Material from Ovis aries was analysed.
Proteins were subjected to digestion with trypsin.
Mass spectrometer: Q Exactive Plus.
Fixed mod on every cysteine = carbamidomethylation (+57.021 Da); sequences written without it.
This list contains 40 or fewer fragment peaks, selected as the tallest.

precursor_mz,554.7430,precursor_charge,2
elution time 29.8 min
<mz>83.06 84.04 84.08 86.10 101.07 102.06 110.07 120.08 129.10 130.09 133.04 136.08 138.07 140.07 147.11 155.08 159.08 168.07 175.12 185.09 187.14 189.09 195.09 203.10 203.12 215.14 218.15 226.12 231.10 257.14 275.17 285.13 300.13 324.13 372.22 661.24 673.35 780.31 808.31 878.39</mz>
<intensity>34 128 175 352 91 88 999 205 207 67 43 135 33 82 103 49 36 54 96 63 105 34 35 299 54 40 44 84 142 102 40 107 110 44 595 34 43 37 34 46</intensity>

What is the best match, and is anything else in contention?
TEEDFDPGAK
Match confidence: 0.99

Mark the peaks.
84.04 immonium E-H2O, 84.08 immonium K-NH3, 102.06 immonium E, 120.08 immonium F, 129.10 y(1)-H2O, 130.09 y(1)-NH3, 147.11 y(1), 203.10 a(2), 218.15 y(2), 226.12 internal PGA, 231.10 b(2), 275.17 y(3), 372.22 y(4), 878.39 y(8)

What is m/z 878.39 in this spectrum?
It is y(8) at m/z 878.39: the last 8 residues (EDFDPGAK), charge 1+.

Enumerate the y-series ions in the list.
y1, y2, y3, y4 and y8.

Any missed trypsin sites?
Zero missed sites.

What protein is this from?
Uncharacterized protein (LOC105613829, A0AC11CB06), residues 513 to 522; it is shared, with other genes numbering 1.